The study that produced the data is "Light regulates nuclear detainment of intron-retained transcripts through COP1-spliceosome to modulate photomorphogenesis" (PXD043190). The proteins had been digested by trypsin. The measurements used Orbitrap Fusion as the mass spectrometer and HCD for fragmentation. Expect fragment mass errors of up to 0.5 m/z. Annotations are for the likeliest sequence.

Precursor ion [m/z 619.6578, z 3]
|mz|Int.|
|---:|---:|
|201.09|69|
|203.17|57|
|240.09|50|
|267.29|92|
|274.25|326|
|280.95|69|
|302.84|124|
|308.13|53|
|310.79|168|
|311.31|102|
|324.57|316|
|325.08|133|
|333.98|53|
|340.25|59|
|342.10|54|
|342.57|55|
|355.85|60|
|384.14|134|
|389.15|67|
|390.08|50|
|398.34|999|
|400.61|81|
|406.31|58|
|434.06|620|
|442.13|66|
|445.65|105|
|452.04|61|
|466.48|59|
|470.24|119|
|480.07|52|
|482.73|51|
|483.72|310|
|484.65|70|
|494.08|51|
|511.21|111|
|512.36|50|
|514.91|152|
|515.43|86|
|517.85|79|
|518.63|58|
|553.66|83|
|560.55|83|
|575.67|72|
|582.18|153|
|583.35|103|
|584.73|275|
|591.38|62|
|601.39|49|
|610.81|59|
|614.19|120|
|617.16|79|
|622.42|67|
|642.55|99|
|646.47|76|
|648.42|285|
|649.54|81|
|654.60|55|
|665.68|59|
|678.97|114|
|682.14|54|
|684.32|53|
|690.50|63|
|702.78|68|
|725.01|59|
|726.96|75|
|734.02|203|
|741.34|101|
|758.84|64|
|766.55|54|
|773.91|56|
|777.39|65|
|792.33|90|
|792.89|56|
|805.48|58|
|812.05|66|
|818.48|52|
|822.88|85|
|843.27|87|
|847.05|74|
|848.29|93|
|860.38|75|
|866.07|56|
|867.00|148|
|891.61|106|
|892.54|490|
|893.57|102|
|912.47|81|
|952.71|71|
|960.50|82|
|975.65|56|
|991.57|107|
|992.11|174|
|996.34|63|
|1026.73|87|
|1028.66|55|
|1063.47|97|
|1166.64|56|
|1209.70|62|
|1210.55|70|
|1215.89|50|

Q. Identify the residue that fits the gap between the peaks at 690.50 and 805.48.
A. Observed 114.98, residue mass 115.03, matched to aspartate (D).

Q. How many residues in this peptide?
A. It has 16 residues.

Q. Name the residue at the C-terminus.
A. Arginine, written R.

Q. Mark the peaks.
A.
b2-H2O 267.29
y2 274.25
b5++ 324.57
b3 398.34
b7++ 434.06
b8++ 483.72
b10++ 584.73
y5 591.38
b5 648.42
b5 isotope 649.54
y6 690.50
b14++ 792.33
y7 805.48
y8 892.54
y8 isotope 893.57
y9 991.57
y11 1209.70

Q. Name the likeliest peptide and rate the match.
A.
* RQLLHFAVSDVSDDVR (confidence 0.99)

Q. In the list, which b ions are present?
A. b3, b5, b7, b8, b10 and b14.

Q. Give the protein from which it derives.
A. 26S proteasome non-ATPase regulatory subunit 1 homolog A (RPN2A, O48844), residues 610 to 625 (not unique: other genes encoding it, 5).

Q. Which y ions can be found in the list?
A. y2, y5, y6, y7, y8, y9 and y11.

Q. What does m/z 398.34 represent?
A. Ion b3 is the peak at m/z 398.34: the first 3 residues (RQL), charge 1+.